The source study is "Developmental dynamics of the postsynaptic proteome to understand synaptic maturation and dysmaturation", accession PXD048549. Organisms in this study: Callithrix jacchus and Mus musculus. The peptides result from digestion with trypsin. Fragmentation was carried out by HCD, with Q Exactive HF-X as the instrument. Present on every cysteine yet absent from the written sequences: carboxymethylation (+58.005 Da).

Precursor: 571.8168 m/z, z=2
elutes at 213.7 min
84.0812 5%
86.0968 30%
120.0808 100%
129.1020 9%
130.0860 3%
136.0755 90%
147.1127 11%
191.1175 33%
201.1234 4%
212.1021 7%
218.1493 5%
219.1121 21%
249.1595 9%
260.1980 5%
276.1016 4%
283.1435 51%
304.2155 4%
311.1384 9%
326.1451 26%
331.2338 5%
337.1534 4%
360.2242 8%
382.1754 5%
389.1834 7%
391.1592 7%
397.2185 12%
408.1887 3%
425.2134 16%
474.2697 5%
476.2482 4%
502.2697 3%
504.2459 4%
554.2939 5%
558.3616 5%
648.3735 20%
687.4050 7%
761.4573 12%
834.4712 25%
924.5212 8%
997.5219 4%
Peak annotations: 147.11 is y1 +K | 260.20 is y2 +I | 648.37 is y6 | 761.46 is y7 +L | 924.52 is y8 +Y | 219.11 is b2 +AF | 382.18 is b3 +Y | 129.10 is y1-H2O | 130.09 is y1-NH3 | 191.12 is a2 | 276.10 is internal GSM | 389.18 is internal LGSM | 84.08 is K-NH3 immonium | 86.10 is L/I immonium | 120.08 is F immonium | 136.08 is Y immonium
Plausible peptides:
* AFYLGSMLIK | 0.99
Mods: none
Elemental formula: C55H87N11O13S
Calculated monoisotopic mass: 1141.6206 Da
Intensity explained: 61%
Bond coverage: 5 of 9
Stretches of unproven order: A1-F2, G5-L8
Likely also present: FYFENLLAK, charge 2, m/z 572.81; its peaks: 218.15 is y2 | 311.14 is b2 | 331.23 is y3 | 558.36 is y5 | 687.41 is y6 | 834.47 is y7